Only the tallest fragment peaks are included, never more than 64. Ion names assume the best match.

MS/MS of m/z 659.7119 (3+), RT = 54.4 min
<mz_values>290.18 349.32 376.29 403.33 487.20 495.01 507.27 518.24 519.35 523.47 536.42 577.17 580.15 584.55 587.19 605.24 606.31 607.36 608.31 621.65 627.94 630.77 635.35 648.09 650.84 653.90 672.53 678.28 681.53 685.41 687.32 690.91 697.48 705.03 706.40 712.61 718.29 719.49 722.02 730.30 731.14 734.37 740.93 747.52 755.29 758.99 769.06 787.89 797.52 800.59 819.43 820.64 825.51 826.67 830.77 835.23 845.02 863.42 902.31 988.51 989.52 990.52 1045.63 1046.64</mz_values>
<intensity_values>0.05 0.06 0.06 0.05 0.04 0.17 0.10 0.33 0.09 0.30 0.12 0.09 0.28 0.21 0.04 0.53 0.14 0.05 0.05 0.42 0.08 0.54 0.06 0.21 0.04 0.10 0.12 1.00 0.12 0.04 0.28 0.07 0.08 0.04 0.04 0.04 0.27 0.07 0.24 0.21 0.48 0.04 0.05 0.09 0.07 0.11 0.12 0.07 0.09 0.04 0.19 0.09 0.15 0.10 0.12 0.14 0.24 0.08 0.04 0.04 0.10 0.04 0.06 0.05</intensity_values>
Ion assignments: 290.18 (y2 +DR) | 403.33 (y3 +L) | 518.24 (y4 +D) | 605.24 (y5 +S) | 718.29 (y6 +L) | 819.43 (y7 +T) | 989.52 (y9 +GL) | 577.17 (y10²⁺ +Y) | 825.51 (b5) | 988.51 (b6 +Y) | 1045.63 (b7 +G) | 523.47 (b7²⁺) | 580.15 (b8²⁺ +L) | 630.77 (b9²⁺ +T) | 730.30 (b11²⁺ +LS) | 787.89 (b12²⁺ +D) | 587.19 (y5-H2O) | 621.65 (b9-H2O²⁺) | 797.52 (a5) | 495.01 (b6²⁺ or y9²⁺) | 697.48 (b4 or y12²⁺) | 653.90 (prec-H2O³⁺) | 519.35 (y4 13C) | 606.31 (y5 13C) | 826.67 (b5 13C) | 990.52 (y9 13C) | 1046.64 (b7 13C)
Interpretation: [+229.1629]-QLILQYGLTLSDLDR (near certain)
Molecular formula: C86[13C]4H150N21[15N]O27
Theoretical neutral mass: 1976.1145 Da
Protein: Ribose-5-phosphate isomerase (RPIA, P49247)
Position in protein: 137-151
Measured neutral mass: 1976.114 Da

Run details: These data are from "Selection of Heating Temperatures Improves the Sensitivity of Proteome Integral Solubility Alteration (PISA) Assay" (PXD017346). Species: Homo sapiens. Conditions of this sample: material: cell line lysate. Digestion of the proteins employed trypsin. Recorded with CID fragmentation (instrument: Orbitrap Fusion). Low-resolution MS/MS; allow 0.5 m/z on fragment masses.